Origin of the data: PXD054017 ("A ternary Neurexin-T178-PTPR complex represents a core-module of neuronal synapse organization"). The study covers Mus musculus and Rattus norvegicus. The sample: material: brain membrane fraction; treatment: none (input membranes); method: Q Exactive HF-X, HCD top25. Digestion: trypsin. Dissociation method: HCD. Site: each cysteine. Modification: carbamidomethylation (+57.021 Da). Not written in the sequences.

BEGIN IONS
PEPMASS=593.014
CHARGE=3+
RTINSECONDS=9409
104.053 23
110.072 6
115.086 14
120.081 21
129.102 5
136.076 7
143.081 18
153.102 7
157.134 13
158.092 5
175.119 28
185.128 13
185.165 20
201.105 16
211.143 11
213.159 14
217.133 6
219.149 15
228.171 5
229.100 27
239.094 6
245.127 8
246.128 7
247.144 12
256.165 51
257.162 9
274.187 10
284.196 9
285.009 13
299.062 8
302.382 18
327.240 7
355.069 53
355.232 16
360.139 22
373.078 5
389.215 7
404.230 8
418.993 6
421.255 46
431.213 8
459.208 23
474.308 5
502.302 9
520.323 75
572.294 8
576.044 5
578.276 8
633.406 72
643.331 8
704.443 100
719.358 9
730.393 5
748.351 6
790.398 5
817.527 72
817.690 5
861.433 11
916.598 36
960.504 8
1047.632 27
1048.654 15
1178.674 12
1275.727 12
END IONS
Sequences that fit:
1. AAIVFPMMVLALVFVR | 99%
Elemental formula: C86H141N19O17S2 | Calculated monoisotopic mass: 1776.0194 Da | Share of listed intensity explained: 81% | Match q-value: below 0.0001 | Measured neutral mass: 1776.020 Da | Order not shown by the fragments: none
Ion assignments: 104.05: imm(M), 115.09: a2, 120.08: imm(F), 143.08: b2, 157.13: int AI-CO, 158.09: y1-NH3, 175.12: y1, 185.13: int AI, 185.17: int IV-CO, 201.11: int PM-CO, 213.16: int IV, 217.13: int FP-CO, 219.15: int VF-CO, 228.17: a3, 229.10: int PM, 245.13: int FP, 247.14: int VF, 256.17: b3, 257.16: y2-NH3, 274.19: y2, 284.20: int AIV, 327.24: a4, 355.23: b4, 360.14: int PMM, 404.23: y3-NH3, 421.26: y3, 459.21: int PMMV, 474.31: a5, 502.30: b5, 520.32: y4, 572.29: int PMMVL, 633.41: y5, 643.33: int PMMVLA, 704.44: y6, 730.39: b7, 817.53: y7, 861.43: b8, 916.60: y8, 960.50: b9, 1047.63: y9, 1178.67: y10, 1275.73: y11